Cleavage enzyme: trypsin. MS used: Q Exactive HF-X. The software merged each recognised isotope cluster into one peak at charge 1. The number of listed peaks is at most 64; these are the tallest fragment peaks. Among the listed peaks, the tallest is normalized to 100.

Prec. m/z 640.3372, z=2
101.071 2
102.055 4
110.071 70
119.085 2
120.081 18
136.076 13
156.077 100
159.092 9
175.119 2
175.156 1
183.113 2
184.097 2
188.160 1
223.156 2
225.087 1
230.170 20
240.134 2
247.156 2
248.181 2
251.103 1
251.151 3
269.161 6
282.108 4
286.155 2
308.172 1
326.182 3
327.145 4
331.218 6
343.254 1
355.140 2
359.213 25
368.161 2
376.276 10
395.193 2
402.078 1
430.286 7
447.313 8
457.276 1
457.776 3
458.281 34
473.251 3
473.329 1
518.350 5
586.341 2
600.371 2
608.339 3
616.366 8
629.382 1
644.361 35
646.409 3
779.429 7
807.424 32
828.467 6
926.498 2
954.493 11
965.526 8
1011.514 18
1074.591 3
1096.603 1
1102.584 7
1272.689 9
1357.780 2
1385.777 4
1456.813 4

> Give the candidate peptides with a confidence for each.
* [TMT6plex]-EVWYFGLH, confident, 99%

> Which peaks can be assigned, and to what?
102.055,Imm-E
110.071,Imm-H
120.081,Imm-F
136.076,Imm-Y
156.077,y1
159.092,Imm-W
230.170,whole tag
251.151,y2-H2O
269.161,y2
286.155,VW internal
308.172,y3-H2O
326.182,y3
331.218,a1
359.213,b1
368.161,YFG internal
430.286,a2
458.281,b2
473.251,y4
616.366,a3
644.361,b3
779.429,a4
807.424,b4
926.498,a5
954.493,b5
1011.514,b6

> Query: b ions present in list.
b1, b2, b3, b4, b5 and b6.

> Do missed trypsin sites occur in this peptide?
No site was missed.

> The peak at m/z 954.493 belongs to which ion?
m/z 954.493: b5, the first 5 residues (EVWYF), charge 1+.